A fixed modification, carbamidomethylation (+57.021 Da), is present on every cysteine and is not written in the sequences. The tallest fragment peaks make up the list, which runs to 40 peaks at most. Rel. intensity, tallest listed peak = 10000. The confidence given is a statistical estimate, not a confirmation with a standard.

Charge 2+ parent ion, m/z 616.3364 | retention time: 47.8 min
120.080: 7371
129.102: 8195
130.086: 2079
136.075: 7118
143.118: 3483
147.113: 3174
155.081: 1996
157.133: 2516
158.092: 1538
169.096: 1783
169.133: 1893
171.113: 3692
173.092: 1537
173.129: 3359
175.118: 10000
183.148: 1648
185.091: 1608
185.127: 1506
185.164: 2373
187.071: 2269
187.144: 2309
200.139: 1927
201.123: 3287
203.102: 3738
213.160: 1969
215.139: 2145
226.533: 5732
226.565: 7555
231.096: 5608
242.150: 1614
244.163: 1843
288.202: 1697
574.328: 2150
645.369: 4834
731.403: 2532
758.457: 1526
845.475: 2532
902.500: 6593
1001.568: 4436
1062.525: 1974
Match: TEVGSLATGLAGR
Probability correct: 99%
PTMs: none; Elemental formula: C51H90N16O19; Mass error: +1.2 ppm; Intensity explained: 33%; Bonds covered: 7 of 12; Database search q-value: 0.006; Residues whose order the peaks leave open: T1-E2, T8-G12
What each peak is: 158.092 = y1-NH3; 175.118 = y1; 203.102 = a2; 231.096 = b2; 242.150 = GLA internal; 574.328 = y6; 645.369 = y7; 758.457 = y8; 845.475 = y9; 902.500 = y10; 1001.568 = y11

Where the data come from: Sample conditions: material: tomb wall material. Protease for the digest: trypsin. Fragmentation was carried out by HCD, with Orbitrap Exploris 480 as the instrument.